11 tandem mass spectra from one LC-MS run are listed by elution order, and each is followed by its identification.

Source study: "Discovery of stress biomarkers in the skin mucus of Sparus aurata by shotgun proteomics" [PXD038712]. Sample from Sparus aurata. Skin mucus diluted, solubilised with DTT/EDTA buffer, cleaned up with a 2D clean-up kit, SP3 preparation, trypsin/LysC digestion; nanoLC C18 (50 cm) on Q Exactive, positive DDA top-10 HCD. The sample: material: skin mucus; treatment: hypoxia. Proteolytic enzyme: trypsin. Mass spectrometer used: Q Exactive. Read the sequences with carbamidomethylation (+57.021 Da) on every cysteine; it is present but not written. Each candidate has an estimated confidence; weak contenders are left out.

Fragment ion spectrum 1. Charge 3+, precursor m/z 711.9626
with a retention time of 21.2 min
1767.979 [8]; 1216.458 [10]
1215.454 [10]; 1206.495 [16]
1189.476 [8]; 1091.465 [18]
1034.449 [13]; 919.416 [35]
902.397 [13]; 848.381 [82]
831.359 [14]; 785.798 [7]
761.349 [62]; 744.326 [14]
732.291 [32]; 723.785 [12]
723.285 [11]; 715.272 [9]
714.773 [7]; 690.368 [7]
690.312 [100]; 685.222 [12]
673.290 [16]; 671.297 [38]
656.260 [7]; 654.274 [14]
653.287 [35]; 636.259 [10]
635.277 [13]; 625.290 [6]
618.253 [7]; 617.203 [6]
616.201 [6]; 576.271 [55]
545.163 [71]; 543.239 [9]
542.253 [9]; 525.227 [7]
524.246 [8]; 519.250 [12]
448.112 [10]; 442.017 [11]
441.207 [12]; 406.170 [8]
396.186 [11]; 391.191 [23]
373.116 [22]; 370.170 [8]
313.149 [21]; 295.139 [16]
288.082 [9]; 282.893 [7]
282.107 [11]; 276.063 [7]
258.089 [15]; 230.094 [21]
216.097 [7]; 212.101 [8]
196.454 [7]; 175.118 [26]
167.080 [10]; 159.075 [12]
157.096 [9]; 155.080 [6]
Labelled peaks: 175.118 [y1 +R]; 391.191 [y3 +SE]; 519.250 [y4 +Q]; 576.271 [y5 +G]; 690.312 [y6 +N]; 761.349 [y7 +A]; 848.381 [y8 +S]; 919.416 [y9 +A]; 1034.449 [y10 +D]; 1091.465 [y11 +G]; 1206.495 [y12 +D]; 732.291 [y14++ +PC]; 313.149 [b4]; 441.207 [b5 +Q]; 542.253 [b6 +T]; 671.297 [b7 +E]; 1215.454 [b12]; 673.290 [y6-NH3]; 744.326 [y7-NH3]; 831.359 [y8-NH3]; 902.397 [y9-NH3]; 1189.476 [y12-NH3]; 723.285 [y14-H2O++]; 295.139 [b4-H2O]; 524.246 [b6-H2O]; 525.227 [b6-NH3]; 653.287 [b7-H2O]; 654.274 [b7-NH3]; 155.080 [internal GP]; 159.075 [internal AS]; 216.097 [internal SQ]; 230.094 [internal PC-CO]; 258.089 [internal PC]; 276.063 [internal CD]; 288.082 [internal DGD]; 370.170 [internal GPSQ]; 373.116 [internal PCD]; 448.112 [internal CDGD]; 543.239 [internal PSQTE]; 545.163 [internal PCDGD]; 616.201 [internal PCDGDA]; 723.785 [y14-H2O++ iso1]; 1216.458 [b12 iso1]
Best hit: AGPSQTEPCDGDASANGQSER
Confidence: near certain
PTMs: only the fixed ones; Elemental formula: C81H128N28O38S; Explained intensity: 84%

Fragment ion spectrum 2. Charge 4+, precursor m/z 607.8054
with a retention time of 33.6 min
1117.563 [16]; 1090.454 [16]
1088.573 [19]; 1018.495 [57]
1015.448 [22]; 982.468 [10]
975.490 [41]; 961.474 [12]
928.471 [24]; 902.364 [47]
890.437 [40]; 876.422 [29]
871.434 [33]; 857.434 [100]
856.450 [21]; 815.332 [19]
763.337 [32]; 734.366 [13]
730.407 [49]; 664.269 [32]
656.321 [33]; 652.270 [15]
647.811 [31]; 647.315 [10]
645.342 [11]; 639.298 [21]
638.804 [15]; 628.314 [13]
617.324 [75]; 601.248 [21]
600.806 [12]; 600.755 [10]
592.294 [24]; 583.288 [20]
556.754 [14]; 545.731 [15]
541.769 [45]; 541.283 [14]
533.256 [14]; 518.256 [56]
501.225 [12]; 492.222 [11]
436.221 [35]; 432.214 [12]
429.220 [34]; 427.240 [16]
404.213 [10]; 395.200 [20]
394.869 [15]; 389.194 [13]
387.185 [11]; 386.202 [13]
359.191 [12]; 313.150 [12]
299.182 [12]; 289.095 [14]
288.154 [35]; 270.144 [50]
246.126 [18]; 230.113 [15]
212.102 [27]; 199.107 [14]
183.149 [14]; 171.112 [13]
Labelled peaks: 404.213 [y3 +QEK]; 518.256 [y4 +N]; 617.324 [y5 +V]; 730.407 [y6 +I]; 890.437 [y7 +C]; 961.474 [y8 +A]; 1018.495 [y9 +G]; 1117.563 [y10 +V]; 299.182 [b3 +RAA]; 427.240 [b4 +Q]; 541.283 [b5 +N]; 628.314 [b6 +S]; 871.434 [b8 +KD]; 436.221 [b8++]; 541.769 [b10++ +PN]; 592.294 [b11++ +T]; 395.200 [b11+++]; 656.321 [b12++ +Q]; 734.366 [b14++ +VG]; 386.202 [y3-H2O]; 387.185 [y3-NH3]; 501.225 [y4-NH3]; 533.256 [b10-NH3++]; 583.288 [b11-H2O++]; 647.315 [b12-H2O++]; 647.811 [b12-NH3++]; 212.102 [internal PN]; 230.113 [internal TQ]; 289.095 [internal GAC]; 313.150 [internal PNT]
Best hit: RAAQNSKDPNTQVGACIVNQEK
Confidence: near certain
PTMs: only the fixed ones; Elemental formula: C98H166N34O36S; Explained intensity: 49%
Probable second peptide in the scan: TPLSYSCETR, charge 2, m/z 607.28; its peaks: 199.107 [b2]; 652.270 [y5]; 815.332 [y6]; 902.364 [y7]; 1015.448 [y8]

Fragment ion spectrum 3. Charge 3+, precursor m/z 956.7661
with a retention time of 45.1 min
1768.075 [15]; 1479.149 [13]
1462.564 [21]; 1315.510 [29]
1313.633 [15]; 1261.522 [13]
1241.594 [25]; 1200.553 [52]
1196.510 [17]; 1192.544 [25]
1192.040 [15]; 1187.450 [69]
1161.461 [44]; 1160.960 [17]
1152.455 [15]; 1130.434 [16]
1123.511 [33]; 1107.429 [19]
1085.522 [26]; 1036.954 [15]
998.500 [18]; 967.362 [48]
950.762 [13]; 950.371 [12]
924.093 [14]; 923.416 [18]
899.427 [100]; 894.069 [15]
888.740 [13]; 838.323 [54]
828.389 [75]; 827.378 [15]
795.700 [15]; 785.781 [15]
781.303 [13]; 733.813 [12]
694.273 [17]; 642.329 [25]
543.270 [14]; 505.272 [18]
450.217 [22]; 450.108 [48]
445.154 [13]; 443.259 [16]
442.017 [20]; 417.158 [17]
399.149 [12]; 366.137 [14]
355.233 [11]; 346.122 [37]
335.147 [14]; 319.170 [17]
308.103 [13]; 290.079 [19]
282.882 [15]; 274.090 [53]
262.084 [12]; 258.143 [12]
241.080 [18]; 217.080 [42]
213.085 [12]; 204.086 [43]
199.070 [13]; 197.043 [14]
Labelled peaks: 319.170 [y3 +SGR]; 505.272 [y5 +SV]; 642.329 [y6 +H]; 828.389 [y8 +GE]; 899.427 [y9 +A]; 450.217 [y9++]; 998.500 [y10 +V]; 1085.522 [y11 +S]; 543.270 [y11++]; 1200.553 [y12 +D]; 1313.633 [y13 +I]; 1123.511 [y25++]; 1192.040 [y26++ +H]; 894.069 [y29+++ +PAE]; 923.416 [b10]; 1196.510 [b13 +GSE]; 733.813 [b17-H2O++]; 258.143 [a3]; 950.762 [precursor-H2O+++]; 1192.544 [y26++ iso1]
Best hit: TSPAEHGGSVGSESGGSAIDSVAGEHSVSGR
Confidence: very likely
PTMs: none; Elemental formula: C114H182N38O49; Explained intensity: 36%

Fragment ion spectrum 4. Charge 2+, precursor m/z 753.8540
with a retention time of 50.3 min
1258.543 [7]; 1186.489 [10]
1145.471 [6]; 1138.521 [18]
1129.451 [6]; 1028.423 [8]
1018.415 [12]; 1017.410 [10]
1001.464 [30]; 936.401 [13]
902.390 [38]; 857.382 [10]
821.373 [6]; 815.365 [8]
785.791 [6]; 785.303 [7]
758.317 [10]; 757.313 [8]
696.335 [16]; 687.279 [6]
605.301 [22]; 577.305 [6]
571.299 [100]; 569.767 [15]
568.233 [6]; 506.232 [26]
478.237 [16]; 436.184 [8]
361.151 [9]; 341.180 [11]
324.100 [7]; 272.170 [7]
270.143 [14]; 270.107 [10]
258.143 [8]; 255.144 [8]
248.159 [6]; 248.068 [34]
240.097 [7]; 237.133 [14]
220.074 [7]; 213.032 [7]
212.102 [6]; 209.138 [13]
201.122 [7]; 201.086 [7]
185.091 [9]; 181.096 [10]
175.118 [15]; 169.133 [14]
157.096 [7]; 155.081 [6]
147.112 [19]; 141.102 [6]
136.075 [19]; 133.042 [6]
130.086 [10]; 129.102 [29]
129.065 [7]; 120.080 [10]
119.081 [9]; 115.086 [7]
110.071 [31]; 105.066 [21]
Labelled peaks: 175.118 [y1 +R]; 272.170 [y2 +P]; 571.299 [y5 +PMA]; 815.365 [y7 +ED]; 902.390 [y8 +S]; 1001.464 [y9 +V]; 1138.521 [y10 +H]; 569.767 [y10++]; 696.335 [y13++ +GPV]; 270.107 [b3 +DGP]; 506.232 [b5 +VH]; 605.301 [b6 +V]; 821.373 [b8 +SE]; 936.401 [b9 +D]; 255.144 [y2-NH3]; 478.237 [a5]; 577.305 [a6]; 155.081 [internal GP]; 209.138 [internal VH-CO]; 237.133 [internal VH]; 110.071 [imm H]
Best hit: DGPVHVSEDPMAPR
Confidence: near certain
PTMs: none; Elemental formula: C63H99N19O22S; Explained intensity: 49%

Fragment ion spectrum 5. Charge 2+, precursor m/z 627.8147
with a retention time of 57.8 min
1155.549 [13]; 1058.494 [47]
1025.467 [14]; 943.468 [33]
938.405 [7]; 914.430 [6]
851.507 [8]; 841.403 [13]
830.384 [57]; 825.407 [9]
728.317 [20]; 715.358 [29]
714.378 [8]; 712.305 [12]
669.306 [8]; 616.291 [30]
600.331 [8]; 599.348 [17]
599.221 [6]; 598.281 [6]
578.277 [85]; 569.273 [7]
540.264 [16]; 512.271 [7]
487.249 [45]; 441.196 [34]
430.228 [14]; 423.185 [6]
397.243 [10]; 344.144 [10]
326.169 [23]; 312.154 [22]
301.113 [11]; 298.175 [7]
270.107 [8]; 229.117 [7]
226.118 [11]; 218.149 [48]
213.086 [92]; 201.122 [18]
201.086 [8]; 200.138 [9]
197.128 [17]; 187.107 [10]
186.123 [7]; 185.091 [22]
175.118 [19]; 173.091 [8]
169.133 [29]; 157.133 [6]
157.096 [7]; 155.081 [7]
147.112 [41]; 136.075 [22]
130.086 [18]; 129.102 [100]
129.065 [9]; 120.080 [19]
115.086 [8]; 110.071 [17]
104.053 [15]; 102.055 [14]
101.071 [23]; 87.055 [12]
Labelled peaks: 147.112 [y1 +K]; 218.149 [y2 +A]; 430.228 [y4 +PD]; 487.249 [y5 +G]; 616.291 [y6 +E]; 715.358 [y7 +V]; 830.384 [y8 +D]; 943.468 [y9 +I]; 1058.494 [y10 +D]; 1155.549 [y11 +P]; 578.277 [y11++]; 197.128 [b2 +VP]; 312.154 [b3 +D]; 540.264 [b5 +ID]; 129.102 [y1-H2O]; 130.086 [y1-NH3]; 200.138 [y2-H2O]; 201.122 [y2-NH3]; 598.281 [y6-H2O]; 569.273 [y11-H2O++]; 169.133 [a2]; 512.271 [a5]; 155.081 [internal GP]; 185.091 [internal PD-CO]; 213.086 [internal PD]; 229.117 [internal DI]; 270.107 [internal GPD]; 326.169 [internal PDI]; 344.144 [internal DID]; 441.196 [internal PDID]; 669.306 [internal PDIDVE]; 102.055 [imm E]
Best hit: VPDIDVEGPDAK
Confidence: near certain
PTMs: none; Elemental formula: C54H87N13O21; Explained intensity: 72%

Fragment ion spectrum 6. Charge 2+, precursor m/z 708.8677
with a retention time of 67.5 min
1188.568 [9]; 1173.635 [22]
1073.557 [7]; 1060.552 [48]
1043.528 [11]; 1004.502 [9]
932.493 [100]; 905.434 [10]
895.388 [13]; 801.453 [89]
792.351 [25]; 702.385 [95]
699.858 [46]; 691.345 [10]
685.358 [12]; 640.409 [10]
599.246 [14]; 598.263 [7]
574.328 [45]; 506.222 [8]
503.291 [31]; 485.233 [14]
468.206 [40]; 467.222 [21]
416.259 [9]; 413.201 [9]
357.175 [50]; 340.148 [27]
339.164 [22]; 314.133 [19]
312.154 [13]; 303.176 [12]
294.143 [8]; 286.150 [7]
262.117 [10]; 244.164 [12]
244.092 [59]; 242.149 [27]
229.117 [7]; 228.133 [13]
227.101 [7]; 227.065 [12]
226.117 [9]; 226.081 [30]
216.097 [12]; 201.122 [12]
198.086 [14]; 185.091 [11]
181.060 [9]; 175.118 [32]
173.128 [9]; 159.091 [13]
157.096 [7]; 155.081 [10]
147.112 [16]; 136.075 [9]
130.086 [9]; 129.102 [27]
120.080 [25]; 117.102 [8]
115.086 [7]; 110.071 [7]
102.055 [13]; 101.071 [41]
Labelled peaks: 175.118 [y1 +R]; 303.176 [y2 +Q]; 416.259 [y3 +I]; 503.291 [y4 +S]; 574.328 [y5 +A]; 702.385 [y6 +Q]; 801.453 [y7 +V]; 932.493 [y8 +M]; 1060.552 [y9 +Q]; 1173.635 [y10 +L]; 244.092 [b2 +QD]; 357.175 [b3 +L]; 485.233 [b4 +Q]; 286.150 [y2-NH3]; 685.358 [y6-NH3]; 1043.528 [y9-NH3]; 226.081 [b2-H2O]; 227.065 [b2-NH3]; 339.164 [b3-H2O]; 340.148 [b3-NH3]; 467.222 [b4-H2O]; 468.206 [b4-NH3]; 598.263 [b5-H2O]; 599.246 [b5-NH3]; 101.071 [a1]; 216.097 [a2]; 699.858 [precursor-H2O++]; 173.128 [internal SI-CO]; 201.122 [internal SI]; 228.133 [internal VQ]; 229.117 [internal DL]; 242.149 [internal LQ]
Best hit: QDLQMVQASIQR
Confidence: near certain
PTMs: none; Elemental formula: C58H101N19O20S; Explained intensity: 72%

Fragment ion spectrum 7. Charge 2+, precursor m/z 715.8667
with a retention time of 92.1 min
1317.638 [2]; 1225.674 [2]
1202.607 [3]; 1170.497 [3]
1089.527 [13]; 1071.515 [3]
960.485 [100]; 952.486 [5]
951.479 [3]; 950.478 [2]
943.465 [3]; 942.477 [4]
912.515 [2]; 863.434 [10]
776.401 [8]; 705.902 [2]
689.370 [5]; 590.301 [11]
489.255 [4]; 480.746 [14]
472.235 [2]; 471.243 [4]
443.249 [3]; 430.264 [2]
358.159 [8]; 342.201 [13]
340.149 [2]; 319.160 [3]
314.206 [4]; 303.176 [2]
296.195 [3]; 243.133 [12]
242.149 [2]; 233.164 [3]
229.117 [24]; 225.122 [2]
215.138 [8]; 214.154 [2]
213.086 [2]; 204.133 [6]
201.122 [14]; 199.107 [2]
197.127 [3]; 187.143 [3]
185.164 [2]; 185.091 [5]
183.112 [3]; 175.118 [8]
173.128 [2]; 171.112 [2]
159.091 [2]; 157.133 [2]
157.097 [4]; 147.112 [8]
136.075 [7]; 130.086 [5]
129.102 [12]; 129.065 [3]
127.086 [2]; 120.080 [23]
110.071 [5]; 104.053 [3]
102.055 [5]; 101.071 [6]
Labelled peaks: 175.118 [y1 +R]; 303.176 [y2 +Q]; 489.255 [y3 +W]; 590.301 [y4 +T]; 689.370 [y5 +V]; 776.401 [y6 +S]; 863.434 [y7 +S]; 960.485 [y8 +P]; 480.746 [y8++]; 1089.527 [y9 +E]; 1202.607 [y10 +I]; 1317.638 [y11 +D]; 229.117 [b2 +LD]; 342.201 [b3 +I]; 471.243 [b4 +E]; 942.477 [b9]; 943.465 [y8-NH3]; 1071.515 [y9-H2O]; 201.122 [a2]; 314.206 [a3]; 443.249 [a4]; 157.097 [internal PS-CO]; 185.091 [internal PS]; 215.138 [internal IE-CO]; 225.122 [internal IE-H2O]; 243.133 [internal IE]; 340.149 [internal DIE-H2O]; 358.159 [internal DIE]; 472.235 [internal PSSVT]; 101.071 [imm Q]; 102.055 [imm E]; 159.091 [imm W]
Best hit: LDIEPSSVTWQR
Confidence: near certain
PTMs: none; Elemental formula: C63H99N17O21; Explained intensity: 71%

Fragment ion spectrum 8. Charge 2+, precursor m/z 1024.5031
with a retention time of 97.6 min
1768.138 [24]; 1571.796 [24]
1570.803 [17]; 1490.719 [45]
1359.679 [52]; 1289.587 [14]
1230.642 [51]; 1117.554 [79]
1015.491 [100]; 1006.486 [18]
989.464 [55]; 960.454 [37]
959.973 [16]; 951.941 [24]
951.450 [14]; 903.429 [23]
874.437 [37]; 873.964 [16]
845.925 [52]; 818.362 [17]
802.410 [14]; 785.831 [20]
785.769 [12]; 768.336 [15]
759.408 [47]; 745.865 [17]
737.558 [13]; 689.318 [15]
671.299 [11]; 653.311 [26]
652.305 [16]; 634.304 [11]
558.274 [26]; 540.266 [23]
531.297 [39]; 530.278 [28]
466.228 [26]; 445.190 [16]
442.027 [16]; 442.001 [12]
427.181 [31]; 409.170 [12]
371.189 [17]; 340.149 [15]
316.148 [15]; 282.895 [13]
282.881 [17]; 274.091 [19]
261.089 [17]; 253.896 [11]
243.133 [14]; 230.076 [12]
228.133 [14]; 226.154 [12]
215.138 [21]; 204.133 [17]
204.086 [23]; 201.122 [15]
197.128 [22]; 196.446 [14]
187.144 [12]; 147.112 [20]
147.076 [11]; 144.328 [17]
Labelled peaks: 147.112 [y1 +K]; 531.297 [y4 +RNN]; 759.408 [y6 +LD]; 874.437 [y7 +D]; 989.464 [y8 +D]; 1117.554 [y9 +K]; 1230.642 [y10 +I]; 1359.679 [y11 +E]; 1490.719 [y12 +M]; 745.865 [y12++]; 802.410 [y13++ +L]; 845.925 [y14++ +S]; 903.429 [y15++ +D]; 959.973 [y16++ +L]; 243.133 [b2 +EL]; 445.190 [b4 +DS]; 558.274 [b5 +L]; 689.318 [b6 +M]; 818.362 [b7 +E]; 530.278 [b9++ +IK]; 1289.587 [b11 +DD]; 951.450 [b16++]; 340.149 [b3-H2O]; 427.181 [b4-H2O]; 540.266 [b5-H2O]; 671.299 [b6-H2O]; 215.138 [a2]; 1015.491 [precursor-H2O++]; 201.122 [internal SL]; 261.089 [internal ME]; 316.148 [internal LDS]
Best hit: ELDSLMEIKDDLDRNNK
Confidence: near certain
PTMs: none; Elemental formula: C84H142N24O33S; Explained intensity: 62%

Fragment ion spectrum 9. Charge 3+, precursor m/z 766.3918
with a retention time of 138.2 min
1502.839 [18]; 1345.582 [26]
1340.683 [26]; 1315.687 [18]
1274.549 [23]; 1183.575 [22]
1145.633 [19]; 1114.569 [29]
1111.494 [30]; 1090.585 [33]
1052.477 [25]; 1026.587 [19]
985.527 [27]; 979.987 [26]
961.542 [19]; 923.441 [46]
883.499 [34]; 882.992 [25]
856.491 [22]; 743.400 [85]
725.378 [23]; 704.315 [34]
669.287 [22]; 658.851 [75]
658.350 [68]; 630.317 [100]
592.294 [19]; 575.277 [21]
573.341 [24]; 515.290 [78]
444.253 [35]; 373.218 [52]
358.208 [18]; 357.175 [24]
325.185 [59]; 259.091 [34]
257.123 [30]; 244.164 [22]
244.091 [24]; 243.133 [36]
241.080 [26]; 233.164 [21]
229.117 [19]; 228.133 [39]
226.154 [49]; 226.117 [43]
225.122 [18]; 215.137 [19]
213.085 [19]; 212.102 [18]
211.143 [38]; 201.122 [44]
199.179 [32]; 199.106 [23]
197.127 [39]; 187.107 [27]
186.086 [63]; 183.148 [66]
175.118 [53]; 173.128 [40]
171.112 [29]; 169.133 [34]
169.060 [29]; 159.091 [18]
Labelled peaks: 175.118 [y1 +R]; 373.218 [y3 +PT]; 444.253 [y4 +A]; 515.290 [y5 +A]; 630.317 [y6 +D]; 743.400 [y7 +L]; 856.491 [y8 +L]; 985.527 [y9 +E]; 1114.569 [y10 +E]; 259.091 [b2 +EE]; 1183.575 [b11]; 592.294 [b11++]; 241.080 [b2-H2O]; 1052.477 [b10-H2O]
Best hit: EEPKLEGAESLEELLDAAPTR
Confidence: near certain
PTMs: none; Elemental formula: C98H161N25O38; Explained intensity: 28%

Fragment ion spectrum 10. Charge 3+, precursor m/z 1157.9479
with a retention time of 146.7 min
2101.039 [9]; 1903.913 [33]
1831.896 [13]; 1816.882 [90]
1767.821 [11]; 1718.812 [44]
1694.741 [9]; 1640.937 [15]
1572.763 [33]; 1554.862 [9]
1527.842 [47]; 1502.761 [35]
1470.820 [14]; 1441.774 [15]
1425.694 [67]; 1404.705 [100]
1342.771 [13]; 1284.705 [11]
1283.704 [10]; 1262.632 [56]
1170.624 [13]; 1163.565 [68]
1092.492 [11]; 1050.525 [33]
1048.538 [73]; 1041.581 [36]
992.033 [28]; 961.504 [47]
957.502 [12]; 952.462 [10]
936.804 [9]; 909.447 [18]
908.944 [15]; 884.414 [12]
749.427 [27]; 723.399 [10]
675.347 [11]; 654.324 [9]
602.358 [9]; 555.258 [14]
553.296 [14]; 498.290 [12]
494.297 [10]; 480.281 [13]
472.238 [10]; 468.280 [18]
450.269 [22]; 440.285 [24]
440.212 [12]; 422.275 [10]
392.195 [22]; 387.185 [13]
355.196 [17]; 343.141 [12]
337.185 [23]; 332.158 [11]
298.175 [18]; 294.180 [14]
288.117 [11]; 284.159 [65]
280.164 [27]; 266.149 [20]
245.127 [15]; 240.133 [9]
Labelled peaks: 1041.581 [y9]; 1170.624 [y10 +E]; 1283.704 [y11 +L]; 1441.774 [y13 +SA]; 1554.862 [y14 +I]; 1404.705 [y24++]; 1502.761 [y26++ +PV]; 355.196 [b4]; 468.280 [b5 +L]; 337.185 [b4-H2O]; 450.269 [b5-H2O]; 2101.039 [b19-NH3]; 1050.525 [b19-H2O++]; 440.285 [a5]; 280.164 [internal LPS-H2O]; 294.180 [internal PVP]; 298.175 [internal LPS]; 494.297 [internal PSLPV]; 1284.705 [y11 iso1]
Best hit: GLPSLPVPPLQQTCEHYISALEPIIEAEELK
Confidence: very likely
PTMs: only the fixed ones; Elemental formula: C157H251N37O49S; Explained intensity: 29%

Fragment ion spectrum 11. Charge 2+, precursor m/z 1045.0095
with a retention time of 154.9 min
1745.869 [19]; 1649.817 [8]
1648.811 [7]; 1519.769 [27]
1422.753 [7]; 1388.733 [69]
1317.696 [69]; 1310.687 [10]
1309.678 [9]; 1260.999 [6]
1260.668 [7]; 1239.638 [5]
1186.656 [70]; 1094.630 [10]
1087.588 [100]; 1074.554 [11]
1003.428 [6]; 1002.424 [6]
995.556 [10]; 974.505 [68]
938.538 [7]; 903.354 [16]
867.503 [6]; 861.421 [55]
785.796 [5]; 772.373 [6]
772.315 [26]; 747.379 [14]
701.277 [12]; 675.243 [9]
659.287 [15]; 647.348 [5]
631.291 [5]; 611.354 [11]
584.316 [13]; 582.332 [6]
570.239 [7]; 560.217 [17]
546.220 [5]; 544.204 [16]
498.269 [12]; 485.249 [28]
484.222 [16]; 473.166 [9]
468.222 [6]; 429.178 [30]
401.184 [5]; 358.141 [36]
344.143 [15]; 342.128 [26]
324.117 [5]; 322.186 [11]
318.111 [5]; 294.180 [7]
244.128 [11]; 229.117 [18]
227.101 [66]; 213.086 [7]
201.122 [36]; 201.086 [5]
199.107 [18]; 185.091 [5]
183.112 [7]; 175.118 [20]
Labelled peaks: 175.118 [y1 +R]; 322.186 [y2 +F]; 485.249 [y3 +Y]; 584.316 [y4 +V]; 747.379 [y5 +Y]; 861.421 [y6 +N]; 974.505 [y7 +I]; 1087.588 [y8 +L]; 1186.656 [y9 +V]; 1317.696 [y10 +M]; 1388.733 [y11 +A]; 1519.769 [y12 +M]; 1648.811 [y13 +E]; 1745.869 [y14 +P]; 229.117 [b2 +DL]; 344.143 [b3 +D]; 570.239 [b5 +PE]; 701.277 [b6 +M]; 772.315 [b7 +A]; 903.354 [b8 +M]; 1002.424 [b9 +V]; 468.222 [y3-NH3]; 201.122 [a2]; 185.091 [internal DP-CO]; 199.107 [internal PE-CO]; 213.086 [internal DP]; 227.101 [internal PE]; 324.117 [internal DPE-H2O]; 342.128 [internal DPE]; 358.141 [internal PEM]; 429.178 [internal PEMA]; 473.166 [internal DPEM]; 560.217 [internal PEMAM]; 659.287 [internal PEMAMV]; 1003.428 [b9 iso1]; 1649.817 [y13 iso1]
Best hit: DLDPEMAMVLINYVYFR
Confidence: near certain
PTMs: none; Elemental formula: C96H145N21O27S2; Explained intensity: 81%
Probable second peptide in the scan: RTGPAVATLAGVSEAESLIADNEVAVIGFFK, charge 3, m/z 1044.89; its peaks: 294.180 [y2]; 498.269 [y4]; 582.332 [b6]; 611.354 [y5]; 867.503 [b9]; 938.538 [b10]; 995.556 [b11]; 1094.630 [b12]; 1309.678 [y12]; 1422.753 [y13]